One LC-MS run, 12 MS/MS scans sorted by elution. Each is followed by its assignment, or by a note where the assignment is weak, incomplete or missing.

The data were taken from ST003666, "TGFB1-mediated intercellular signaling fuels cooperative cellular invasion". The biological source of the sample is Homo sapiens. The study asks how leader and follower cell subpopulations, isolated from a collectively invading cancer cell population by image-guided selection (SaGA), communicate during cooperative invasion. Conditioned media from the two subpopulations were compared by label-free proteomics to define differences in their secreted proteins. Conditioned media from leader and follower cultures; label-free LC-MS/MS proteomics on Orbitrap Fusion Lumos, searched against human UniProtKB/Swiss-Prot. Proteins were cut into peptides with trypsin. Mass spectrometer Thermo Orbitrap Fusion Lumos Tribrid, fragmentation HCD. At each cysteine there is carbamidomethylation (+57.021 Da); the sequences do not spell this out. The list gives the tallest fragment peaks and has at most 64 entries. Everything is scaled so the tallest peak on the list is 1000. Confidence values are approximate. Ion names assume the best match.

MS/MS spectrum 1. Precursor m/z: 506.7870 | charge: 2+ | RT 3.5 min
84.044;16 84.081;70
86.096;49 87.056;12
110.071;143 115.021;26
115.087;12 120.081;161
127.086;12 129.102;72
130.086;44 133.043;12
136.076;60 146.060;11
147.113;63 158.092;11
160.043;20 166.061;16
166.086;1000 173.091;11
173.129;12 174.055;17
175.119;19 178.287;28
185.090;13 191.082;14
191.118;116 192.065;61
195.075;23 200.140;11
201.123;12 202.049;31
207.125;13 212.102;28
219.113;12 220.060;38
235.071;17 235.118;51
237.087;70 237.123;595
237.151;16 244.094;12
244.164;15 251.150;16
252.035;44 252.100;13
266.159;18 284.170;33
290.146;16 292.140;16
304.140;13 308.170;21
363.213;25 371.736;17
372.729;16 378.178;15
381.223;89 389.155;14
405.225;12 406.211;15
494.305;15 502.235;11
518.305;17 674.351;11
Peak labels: 147.113: y1; 284.170: y2; 381.223: y3; 494.305: y4; 372.729: y6++; 212.102: b2; 129.102: y1-H2O; 130.086: y1-NH3; 266.159: y2-H2O; 363.213: y3-H2O; 195.075: b2-NH3; 252.100: b3-NH3; 389.155: b4-NH3; 502.235: b5-NH3; 87.056: a1; 84.081: imm(K-NH3); 86.096: imm(L/I); 110.071: imm(H)
Likeliest peptide: NPGHLLPHK, probable, 90%
Precursor mass error: -1.9 ppm
Source protein: Plasma alpha-L-fucosidase (FUCA2, Q9BTY2)
Position in protein: 282-290
Taxon: Homo sapiens
Precursor neutral mass: 1011.559 Da

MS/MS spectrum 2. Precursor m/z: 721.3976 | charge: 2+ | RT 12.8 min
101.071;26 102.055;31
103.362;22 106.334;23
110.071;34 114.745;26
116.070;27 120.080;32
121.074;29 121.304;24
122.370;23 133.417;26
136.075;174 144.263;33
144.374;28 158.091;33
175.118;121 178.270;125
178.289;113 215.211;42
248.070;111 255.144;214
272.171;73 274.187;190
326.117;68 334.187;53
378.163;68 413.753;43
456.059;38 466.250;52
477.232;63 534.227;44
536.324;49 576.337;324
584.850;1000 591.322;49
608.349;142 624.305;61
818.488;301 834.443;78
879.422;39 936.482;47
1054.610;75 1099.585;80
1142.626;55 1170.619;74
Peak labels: 175.118: y1; 272.171: y2; 608.349: y6; 818.488: y8; 536.324: y10++; 584.850: y11++; 624.305: b6; 834.443: b8; 466.250: b9++; 1099.585: b11; 1170.619: b12; 158.091: y1-NH3; 255.144: y2-NH3; 591.322: y6-NH3; 1054.610: y10-NH3; 576.337: y11-NH3++; 1142.626: a12; 102.055: imm(E)
Likeliest peptide: SGEPPRPLPPAAPR, confident, 99%
Precursor mass error: -2.1 ppm
Source protein: Latent-transforming growth factor beta-binding protein 2 (LTBP2, Q14767)
Position in protein: 533-546
Taxon: Homo sapiens
Precursor neutral mass: 1440.781 Da

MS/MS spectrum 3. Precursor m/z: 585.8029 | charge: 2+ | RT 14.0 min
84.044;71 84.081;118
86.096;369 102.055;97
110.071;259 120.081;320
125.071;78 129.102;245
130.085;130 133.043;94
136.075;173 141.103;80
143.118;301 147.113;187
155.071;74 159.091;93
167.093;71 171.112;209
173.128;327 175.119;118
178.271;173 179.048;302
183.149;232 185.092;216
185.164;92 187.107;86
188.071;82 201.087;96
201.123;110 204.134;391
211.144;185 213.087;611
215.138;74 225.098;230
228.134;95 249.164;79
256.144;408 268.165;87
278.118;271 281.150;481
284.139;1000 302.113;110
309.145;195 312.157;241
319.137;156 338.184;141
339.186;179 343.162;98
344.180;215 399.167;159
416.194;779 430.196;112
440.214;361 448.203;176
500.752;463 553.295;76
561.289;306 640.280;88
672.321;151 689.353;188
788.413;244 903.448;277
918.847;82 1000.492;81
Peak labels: 147.113: y1; 204.134: y2; 448.203: y4; 561.289: y5; 281.150: y5++; 689.353: y6; 788.413: y7; 903.448: y8; 1000.492: y9; 500.752: y9++; 171.112: b2; 268.165: b3; 129.102: y1-H2O; 130.085: y1-NH3; 187.107: y2-NH3; 430.196: y4-H2O; 672.321: y6-NH3; 143.118: a2; 312.157: int(PDV); 343.162: int(DVQ); 440.214: int(PDVQ); 553.295: int(PDVQI); 84.044: imm(E-H2O); 84.081: imm(K-NH3); 86.096: imm(L/I); 102.055: imm(E)
Likeliest peptide: VAPDVQIEDGK, confident, 99%
Precursor mass error: -1.3 ppm
Source protein: SUMO-activating enzyme subunit 2 (UBA2, Q9UBT2)
Position in protein: 476-486
Taxon: Homo sapiens
Precursor neutral mass: 1169.591 Da

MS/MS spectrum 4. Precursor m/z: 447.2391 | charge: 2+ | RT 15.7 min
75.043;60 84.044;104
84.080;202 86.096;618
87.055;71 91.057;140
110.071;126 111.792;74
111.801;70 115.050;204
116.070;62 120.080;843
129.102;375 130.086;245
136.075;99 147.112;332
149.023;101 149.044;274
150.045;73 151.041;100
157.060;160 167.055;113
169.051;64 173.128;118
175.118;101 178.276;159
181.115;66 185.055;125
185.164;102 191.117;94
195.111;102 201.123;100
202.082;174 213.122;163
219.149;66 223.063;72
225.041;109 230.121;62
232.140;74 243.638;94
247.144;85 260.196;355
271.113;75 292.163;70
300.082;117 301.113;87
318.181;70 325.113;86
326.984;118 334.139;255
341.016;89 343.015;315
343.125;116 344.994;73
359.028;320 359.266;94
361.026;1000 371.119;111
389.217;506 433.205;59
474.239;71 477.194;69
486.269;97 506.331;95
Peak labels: 147.112: y1; 260.196: y2; 359.266: y3; 506.331: y4; 202.082: b2; 129.102: y1-H2O; 130.086: y1-NH3; 185.055: b2-NH3; 300.082: b3-NH3; 371.119: b4-NH3; 301.113: int(NDA); 318.181: int(AFV); 334.139: int(DAF); 433.205: int(DAFV); 84.080: imm(K-NH3); 86.096: imm(L/I); 87.055: imm(N); 120.080: imm(F)
Likeliest peptide: SNDAFVLK, confident, 98%
Precursor mass error: -2.0 ppm
Precursor neutral mass: 892.464 Da

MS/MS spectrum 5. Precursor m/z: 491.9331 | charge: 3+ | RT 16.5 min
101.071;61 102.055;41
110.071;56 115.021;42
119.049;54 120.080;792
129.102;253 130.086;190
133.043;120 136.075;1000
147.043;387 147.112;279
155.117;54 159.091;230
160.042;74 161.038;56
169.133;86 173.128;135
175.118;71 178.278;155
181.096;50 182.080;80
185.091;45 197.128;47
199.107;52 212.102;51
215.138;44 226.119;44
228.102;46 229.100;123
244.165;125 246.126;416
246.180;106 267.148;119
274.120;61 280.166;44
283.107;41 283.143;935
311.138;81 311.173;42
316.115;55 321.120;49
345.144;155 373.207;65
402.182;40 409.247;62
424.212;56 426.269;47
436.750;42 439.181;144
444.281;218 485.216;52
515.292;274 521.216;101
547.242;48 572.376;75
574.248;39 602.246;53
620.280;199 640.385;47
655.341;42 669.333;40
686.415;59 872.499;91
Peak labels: 147.112: y1; 246.180: y2; 444.281: y4; 572.376: y5; 686.415: y6; 872.499: y7; 436.750: y7++; 274.120: b2; 402.182: b3; 129.102: y1-H2O; 130.086: y1-NH3; 426.269: y4-H2O; 485.216: b4-H2O; 655.341: b11-H2O++; 133.043: a1; 246.126: a2; 101.071: imm(Q); 159.091: imm(W)
Likeliest peptide: CLQTVWNKPTVK, confident, 99%
Precursor mass error: -2.4 ppm
Source protein: Prosaposin (PSAP, P07602)
Position in protein: 48-59
Taxon: Homo sapiens
Precursor neutral mass: 1472.777 Da

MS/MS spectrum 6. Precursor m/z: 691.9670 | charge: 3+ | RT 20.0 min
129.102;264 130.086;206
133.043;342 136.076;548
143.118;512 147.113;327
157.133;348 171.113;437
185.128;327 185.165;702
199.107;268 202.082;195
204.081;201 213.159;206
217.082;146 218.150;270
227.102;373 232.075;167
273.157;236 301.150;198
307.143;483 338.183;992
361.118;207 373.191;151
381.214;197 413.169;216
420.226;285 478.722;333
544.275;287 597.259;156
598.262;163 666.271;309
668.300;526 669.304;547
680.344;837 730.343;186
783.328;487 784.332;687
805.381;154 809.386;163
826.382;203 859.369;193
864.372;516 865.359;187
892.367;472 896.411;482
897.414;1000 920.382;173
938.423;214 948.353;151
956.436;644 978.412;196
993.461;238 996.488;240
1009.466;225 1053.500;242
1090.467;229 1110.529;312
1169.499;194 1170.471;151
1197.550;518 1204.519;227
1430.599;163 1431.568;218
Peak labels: 147.113: y1; 218.150: y2; 381.214: y3; 544.275: y4; 730.343: y6; 956.436: y8; 478.722: y8++; 1204.519: y10; 1430.599: y12; 171.113: b2; 129.102: y1-H2O; 130.086: y1-NH3; 938.423: y8-H2O; 143.118: a2; 413.169: int(PEAD); 136.076: imm(Y)
Likeliest peptide: VAGESAEPEPEPEADYYAK + a sodium ion in place of a proton (+21.982 Da) (site open), probable, 90%
Source protein: Transforming growth factor beta-1 proprotein (TGFB1, P01137)
Position in protein: 88-106
Taxon: Homo sapiens
Precursor neutral mass: 2072.879 Da

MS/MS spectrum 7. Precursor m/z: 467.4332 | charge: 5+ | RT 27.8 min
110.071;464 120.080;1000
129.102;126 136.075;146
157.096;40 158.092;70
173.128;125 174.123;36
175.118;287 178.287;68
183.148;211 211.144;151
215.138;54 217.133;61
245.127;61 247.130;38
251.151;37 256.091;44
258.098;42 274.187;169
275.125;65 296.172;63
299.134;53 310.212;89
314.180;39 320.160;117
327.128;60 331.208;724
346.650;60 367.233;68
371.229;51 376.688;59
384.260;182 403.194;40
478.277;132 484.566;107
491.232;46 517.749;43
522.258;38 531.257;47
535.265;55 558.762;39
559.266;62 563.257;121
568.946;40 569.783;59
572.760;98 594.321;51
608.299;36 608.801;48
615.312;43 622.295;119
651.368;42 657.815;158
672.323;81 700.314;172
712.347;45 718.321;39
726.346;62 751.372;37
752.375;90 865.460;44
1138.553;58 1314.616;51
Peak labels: 175.118: y1; 274.187: y2; 331.208: y3; 478.277: y4; 751.372: y7; 718.321: b7; 158.092: y1-NH3; 314.180: y3-NH3; 256.091: b3-H2O; 327.128: b4-H2O; 563.257: b6-H2O; 700.314: b7-H2O; 491.232: b10-H2O++; 572.760: b11-H2O++; 622.295: b12-H2O++; 1314.616: b13-H2O; 657.815: b13-H2O++; 726.346: b14-H2O++; 129.102: int(GV-CO); 157.096: int(GV); 247.130: int(HH-CO); 251.151: int(HL); 275.125: int(HH); 615.312: int(PPSYVA); 110.071: imm(H); 120.080: imm(F); 136.075: imm(Y)
Likeliest peptide: EGSAVHHPPSYVAHLASDFGVR, probable, 90%
Precursor mass error: -2.3 ppm
Source protein: Plasminogen activator inhibitor 1 (SERPINE1, P05121)
Position in protein: 20-41
Taxon: Homo sapiens
Precursor neutral mass: 2332.130 Da

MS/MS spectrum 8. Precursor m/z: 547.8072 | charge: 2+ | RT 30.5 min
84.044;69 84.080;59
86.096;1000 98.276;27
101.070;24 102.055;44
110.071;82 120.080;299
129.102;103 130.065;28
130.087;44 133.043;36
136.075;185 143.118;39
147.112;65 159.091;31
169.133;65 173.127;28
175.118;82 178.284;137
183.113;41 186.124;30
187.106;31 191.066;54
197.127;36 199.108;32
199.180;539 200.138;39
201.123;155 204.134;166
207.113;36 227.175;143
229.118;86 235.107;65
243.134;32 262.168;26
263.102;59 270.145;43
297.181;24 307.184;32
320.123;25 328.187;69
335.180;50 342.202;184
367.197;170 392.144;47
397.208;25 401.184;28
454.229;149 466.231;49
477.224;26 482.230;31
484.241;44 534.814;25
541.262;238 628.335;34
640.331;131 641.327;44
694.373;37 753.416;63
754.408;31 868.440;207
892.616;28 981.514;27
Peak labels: 147.112: y1; 204.134: y2; 367.197: y3; 454.229: y4; 541.262: y5; 640.331: y6; 753.416: y7; 868.440: y8; 227.175: b2; 342.202: b3; 129.102: y1-H2O; 130.087: y1-NH3; 186.124: y2-H2O; 187.106: y2-NH3; 199.180: a2; 201.123: int(LD-CO); 229.118: int(LD); 328.187: int(DIV); 84.080: imm(K-NH3); 86.096: imm(L/I); 136.075: imm(Y)
Likeliest peptide: LLDIVSSYGK, confident, 99%
Precursor mass error: -1.9 ppm
Source protein: Beta-hexosaminidase subunit alpha (HEXA, P06865)
Position in protein: 359-368
Taxon: Homo sapiens
Precursor neutral mass: 1093.600 Da

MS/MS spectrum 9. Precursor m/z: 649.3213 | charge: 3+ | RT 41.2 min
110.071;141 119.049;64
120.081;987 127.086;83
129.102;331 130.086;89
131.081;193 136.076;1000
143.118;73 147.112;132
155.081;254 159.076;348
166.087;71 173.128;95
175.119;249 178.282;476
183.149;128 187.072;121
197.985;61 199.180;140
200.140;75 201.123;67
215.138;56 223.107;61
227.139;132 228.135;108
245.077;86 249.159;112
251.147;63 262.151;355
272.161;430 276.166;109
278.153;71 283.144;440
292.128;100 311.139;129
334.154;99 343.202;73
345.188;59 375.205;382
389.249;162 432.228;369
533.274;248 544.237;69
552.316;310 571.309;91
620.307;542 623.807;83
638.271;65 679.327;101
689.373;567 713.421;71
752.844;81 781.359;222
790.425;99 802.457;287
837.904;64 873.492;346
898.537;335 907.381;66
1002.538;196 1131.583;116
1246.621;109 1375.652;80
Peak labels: 175.119: y1; 276.166: y2; 389.249: y3; 552.316: y4; 689.373: y5; 345.188: y5++; 802.457: y6; 873.492: y7; 1002.538: y8; 1131.583: y9; 623.807: y10++; 1375.652: y11; 752.844: y12++; 781.359: y13++; 837.904: y14++; 620.307: y16+++; 159.076: b2; 272.161: b3; 571.309: b6; 679.327: y11-H2O++; 131.081: a2; 187.072: int(GE); 215.138: int(LT); 245.077: int(ED); 110.071: imm(H); 136.076: imm(Y)
Likeliest peptide: SALLGEEDEEALHYLTR, confident, 99%
Precursor mass error: -0.4 ppm
Source protein: Protein SET (SET, Q01105)
Position in protein: 106-122
Taxon: Homo sapiens
Precursor neutral mass: 1944.942 Da

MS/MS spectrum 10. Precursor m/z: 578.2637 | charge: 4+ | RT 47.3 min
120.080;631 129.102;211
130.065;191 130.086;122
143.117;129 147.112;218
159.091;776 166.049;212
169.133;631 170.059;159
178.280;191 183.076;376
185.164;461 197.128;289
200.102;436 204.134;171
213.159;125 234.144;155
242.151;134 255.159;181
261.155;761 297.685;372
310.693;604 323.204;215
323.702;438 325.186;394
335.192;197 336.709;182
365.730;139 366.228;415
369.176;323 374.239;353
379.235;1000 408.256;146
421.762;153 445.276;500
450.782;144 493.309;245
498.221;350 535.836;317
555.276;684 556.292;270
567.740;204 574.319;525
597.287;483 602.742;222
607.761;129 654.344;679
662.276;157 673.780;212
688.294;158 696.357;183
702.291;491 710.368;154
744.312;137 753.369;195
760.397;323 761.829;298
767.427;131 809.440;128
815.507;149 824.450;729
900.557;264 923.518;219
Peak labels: 147.112: y1; 204.134: y2; 261.155: y3; 374.239: y4; 445.276: y5; 574.319: y6; 760.397: y7; 607.761: y11++; 744.312: y14++; 200.102: b2; 129.102: y1-H2O; 130.086: y1-NH3; 183.076: b2-NH3; 242.151: int(ALG); 325.186: int(QPV); 120.080: imm(F); 159.091: imm(W)
Likeliest peptide: AQPVQVAEGSEPDGFWEALGGK with a calcium ion in place of two protons (+37.947 Da); the site is not settled, possible, 40%
Precursor neutral mass: 2309.026 Da

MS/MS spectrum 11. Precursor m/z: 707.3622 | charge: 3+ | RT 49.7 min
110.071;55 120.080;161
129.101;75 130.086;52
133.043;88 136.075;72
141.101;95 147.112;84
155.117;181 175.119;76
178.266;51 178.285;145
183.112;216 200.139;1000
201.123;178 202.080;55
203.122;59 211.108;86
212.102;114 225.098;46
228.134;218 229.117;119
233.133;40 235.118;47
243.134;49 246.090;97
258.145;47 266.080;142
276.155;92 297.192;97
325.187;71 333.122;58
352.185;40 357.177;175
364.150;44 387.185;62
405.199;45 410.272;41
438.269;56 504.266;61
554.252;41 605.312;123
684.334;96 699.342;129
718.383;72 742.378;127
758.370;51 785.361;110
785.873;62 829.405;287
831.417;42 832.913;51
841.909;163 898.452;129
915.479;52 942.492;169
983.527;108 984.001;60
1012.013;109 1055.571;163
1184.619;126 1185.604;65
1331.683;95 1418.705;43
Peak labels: 175.119: y1; 718.383: y7; 699.342: y13++; 785.361: y15++; 841.909: y16++; 898.452: y17++; 1012.013: y20++; 212.102: b3; 325.187: b4; 438.269: b5; 297.192: a4; 120.080: imm(F)
Likeliest peptide: PGGLLLGDVAPNFEANTTVGR with a sodium ion in place of a proton (+21.982 Da) (unlocalised), possible, 40%
Precursor neutral mass: 2119.065 Da

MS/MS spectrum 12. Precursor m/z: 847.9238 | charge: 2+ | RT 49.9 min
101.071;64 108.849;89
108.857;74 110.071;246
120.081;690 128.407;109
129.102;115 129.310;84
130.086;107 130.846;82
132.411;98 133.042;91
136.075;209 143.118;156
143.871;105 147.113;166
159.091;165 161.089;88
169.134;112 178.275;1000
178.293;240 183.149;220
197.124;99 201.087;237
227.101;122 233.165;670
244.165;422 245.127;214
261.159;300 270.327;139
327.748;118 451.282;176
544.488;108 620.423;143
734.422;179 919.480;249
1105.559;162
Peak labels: 147.113: y1; 244.165: y2; 734.422: y6; 919.480: y8; 1105.559: y9; 261.159: b2; 129.102: y1-H2O; 130.086: y1-NH3; 233.165: a2; 201.087: int(AE); 101.071: imm(Q); 120.081: imm(F); 136.075: imm(Y); 159.091: imm(W)
Likeliest peptide: LFAEEWGQYVDLPK, probable, 85%
Precursor mass error: -1.3 ppm
Source protein: Isochorismatase domain-containing protein 1 (ISOC1, Q96CN7)
Position in protein: 72-85
Taxon: Homo sapiens
Precursor neutral mass: 1693.833 Da